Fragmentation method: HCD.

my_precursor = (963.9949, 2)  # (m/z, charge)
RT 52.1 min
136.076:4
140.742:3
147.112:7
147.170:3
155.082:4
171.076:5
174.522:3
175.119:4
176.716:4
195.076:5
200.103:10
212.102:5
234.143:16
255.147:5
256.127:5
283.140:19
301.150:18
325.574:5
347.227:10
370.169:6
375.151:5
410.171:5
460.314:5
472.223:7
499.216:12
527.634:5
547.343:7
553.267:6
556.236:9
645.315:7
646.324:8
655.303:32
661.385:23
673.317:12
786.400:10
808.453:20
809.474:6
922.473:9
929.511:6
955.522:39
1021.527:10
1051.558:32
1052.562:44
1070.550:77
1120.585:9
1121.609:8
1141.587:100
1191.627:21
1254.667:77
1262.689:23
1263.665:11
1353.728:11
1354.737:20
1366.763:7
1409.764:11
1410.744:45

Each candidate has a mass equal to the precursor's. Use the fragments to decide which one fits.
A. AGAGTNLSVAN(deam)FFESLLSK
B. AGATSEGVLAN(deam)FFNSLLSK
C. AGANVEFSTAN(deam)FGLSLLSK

The peptide is AGATSEGVLAN(deam)FFNSLLSK (B). b and y ions matched in the spectrum: 7 for A, 17 for B and 6 for C.

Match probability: 0.99
Explained peaks: [(1141.587, "y10"), (1070.550, "y9"), (1254.667, "y11"), (1410.744, "y13"), (955.522, "y8"), (655.303, "b8-H2O"), (661.385, "y6"), (808.453, "y7"), (283.140, "b4-H2O"), (301.150, "b4"), (234.143, "y2"), (499.216, "b6-H2O"), (673.317, "b8"), (1353.728, "y12"), (786.400, "b9"), (347.227, "y3"), (200.103, "b3"), (556.236, "b7-H2O"), (547.343, "y5"), (645.315, "a8"), (147.112, "y1"), (370.169, "b5-H2O"), (460.314, "y4"), (410.171, "N(deam)FF internal"), (375.151, "TSEG internal")]